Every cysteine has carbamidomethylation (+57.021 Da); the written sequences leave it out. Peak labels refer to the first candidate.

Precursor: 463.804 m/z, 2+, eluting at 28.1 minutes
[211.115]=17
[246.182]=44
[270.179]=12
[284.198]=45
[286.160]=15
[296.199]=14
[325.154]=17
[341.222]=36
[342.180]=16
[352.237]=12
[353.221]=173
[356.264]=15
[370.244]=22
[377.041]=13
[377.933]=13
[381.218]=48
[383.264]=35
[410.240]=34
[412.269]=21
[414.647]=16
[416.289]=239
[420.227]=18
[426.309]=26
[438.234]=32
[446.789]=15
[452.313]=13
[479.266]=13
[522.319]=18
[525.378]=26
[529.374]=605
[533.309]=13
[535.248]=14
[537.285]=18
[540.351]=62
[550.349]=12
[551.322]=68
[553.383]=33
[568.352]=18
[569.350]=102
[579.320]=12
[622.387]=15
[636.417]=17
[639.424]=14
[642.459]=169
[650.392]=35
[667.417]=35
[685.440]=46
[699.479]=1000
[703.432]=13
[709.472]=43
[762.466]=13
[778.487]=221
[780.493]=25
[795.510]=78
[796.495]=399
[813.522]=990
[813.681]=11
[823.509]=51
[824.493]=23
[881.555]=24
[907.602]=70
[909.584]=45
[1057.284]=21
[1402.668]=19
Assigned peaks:
- 246.182: y2
- 416.289: y4
- 529.374: y5
- 642.459: y6
- 699.479: y7
- 813.522: y8
- 568.352: b6
- 796.495: y8-17
- 381.218: b4-17
- 551.322: b6-17
- 540.351: a6
- 284.198: internal-GII
- 341.222: internal-GIIG
- 383.264: internal-IGIV
Assignment: LNGIIGIVK
Posterior probability: 99%
Alternative assignments: n/a
PTMs: none; Chemical formula: C43H79N11O11; Calculated monoisotopic mass: 925.5961 Da; Matched intensity: 70%; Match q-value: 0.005; Order not shown by the fragments: V8-K9

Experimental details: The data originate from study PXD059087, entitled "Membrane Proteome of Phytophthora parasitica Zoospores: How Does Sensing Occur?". Source species: Phytophthora nicotianae. Sample details: material: zoospore flagella membrane fraction; time: zoospore stage; medium: V8 liquid medium, then 2% water agar for 7 days, zoospores released in water; extract: membrane-enriched (Mem-PER), SDS-PAGE gel band in-gel tryptic digest. Proteolytic enzyme: trypsin. Acquired on timsTOF Pro.